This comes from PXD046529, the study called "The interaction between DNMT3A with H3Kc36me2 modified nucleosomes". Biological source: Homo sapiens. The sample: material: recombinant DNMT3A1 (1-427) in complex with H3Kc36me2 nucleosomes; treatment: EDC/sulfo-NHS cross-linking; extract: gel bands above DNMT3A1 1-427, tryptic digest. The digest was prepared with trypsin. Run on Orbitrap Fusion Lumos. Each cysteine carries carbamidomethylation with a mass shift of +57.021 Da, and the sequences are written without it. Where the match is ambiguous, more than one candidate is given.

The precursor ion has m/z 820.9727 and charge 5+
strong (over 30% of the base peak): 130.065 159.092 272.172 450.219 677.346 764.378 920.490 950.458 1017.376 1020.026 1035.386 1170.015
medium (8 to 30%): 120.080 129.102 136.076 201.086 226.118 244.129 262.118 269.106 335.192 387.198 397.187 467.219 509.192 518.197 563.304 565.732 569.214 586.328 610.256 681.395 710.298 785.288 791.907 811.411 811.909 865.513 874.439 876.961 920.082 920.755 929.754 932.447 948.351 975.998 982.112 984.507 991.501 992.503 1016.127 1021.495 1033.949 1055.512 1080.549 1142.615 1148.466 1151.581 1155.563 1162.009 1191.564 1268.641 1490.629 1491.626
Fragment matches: imm. F = 120.080; y1-H2O = 129.102; imm. Y = 136.076; internal AE = 201.086; internal FN = 262.118; b2 = 269.106; y3 = 335.192; y4 = 450.219; y8-NH3++ = 467.219; b9-H2O++ = 509.192; b9++ = 518.197; y5 = 563.304; b10-H2O++ = 565.732; b5 = 569.214; b11++ = 610.256; y6 = 677.346; b13++ = 710.298; y7 = 764.378; b7 = 785.288; y8-H2O = 932.447; b8 = 948.351; y8 = 950.458; b9-H2O = 1017.376; y9 = 1021.495; b9 = 1035.386; b10 = 1148.466; b14 = 1490.629; b14 isotope = 1491.626
Best candidate: HMNADTDYSIAEAAFNK[+42.0106]GETAMTIN[+0.9840]GPWAWSNIDTSK
ID confidence: leaning
Competing matches: HMNADTDYSIAEAAFN[+0.9840]K[+42.0106]GETAMTINGPWAWSNIDTSK - doubtful
Protein match: Maltose/maltodextrin-binding periplasmic protein (malE, P0AEX9)
Protein's organism: Escherichia coli